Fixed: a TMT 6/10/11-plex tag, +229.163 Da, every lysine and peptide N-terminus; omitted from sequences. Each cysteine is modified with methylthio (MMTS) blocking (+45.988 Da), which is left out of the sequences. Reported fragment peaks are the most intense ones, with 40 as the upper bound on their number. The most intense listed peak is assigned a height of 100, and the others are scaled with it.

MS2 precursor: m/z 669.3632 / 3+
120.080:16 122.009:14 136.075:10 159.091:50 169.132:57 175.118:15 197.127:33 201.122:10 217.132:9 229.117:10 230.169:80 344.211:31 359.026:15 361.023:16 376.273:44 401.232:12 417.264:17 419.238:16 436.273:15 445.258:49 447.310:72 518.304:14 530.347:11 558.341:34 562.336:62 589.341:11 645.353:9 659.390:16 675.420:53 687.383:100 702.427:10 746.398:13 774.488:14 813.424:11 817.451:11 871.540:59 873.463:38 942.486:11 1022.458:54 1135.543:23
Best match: NTLEWCLPVIDAK
Conf.: 0.99
Molecular formula: C85[13C]8H150N18[15N]2O24S2 | Calculated monoisotopic mass: 2005.0782 Da | Precursor mass error: -5.2 ppm | Share of listed intensity explained: 81% | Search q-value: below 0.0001 | Order taken from the database: none
Fragment assignments:
120.080 16 unassigned
122.009 14 unassigned
136.075 10 unassigned
159.091 50 imm W
169.132 57 internal PV-CO
175.118 15 unassigned
197.127 33 internal PV
201.122 10 internal ID-CO
217.132 9 unassigned
229.117 10 internal ID
230.169 80 whole tag
344.211 31 b1
359.026 15 unassigned
361.023 16 unassigned
376.273 44 y1
401.232 12 unassigned
417.264 17 a2
419.238 16 unassigned
436.273 15 y6(2+)
445.258 49 b2
447.310 72 y2
518.304 14 unassigned
530.347 11 a3
558.341 34 b3
562.336 62 y3
589.341 11 unassigned
645.353 9 unassigned
659.390 16 a4
675.420 53 y4
687.383 100 b4
702.427 10 unassigned
746.398 13 unassigned
774.488 14 y5
813.424 11 unassigned
817.451 11 unassigned
871.540 59 y6
873.463 38 b5
942.486 11 unassigned
1022.458 54 b6
1135.543 23 b7

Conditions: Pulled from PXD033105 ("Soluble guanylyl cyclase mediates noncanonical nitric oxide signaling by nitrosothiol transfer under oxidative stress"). The study's record names Mus musculus and Rattus norvegicus. Digestion was done with trypsin. MS instrument: Q Exactive HF.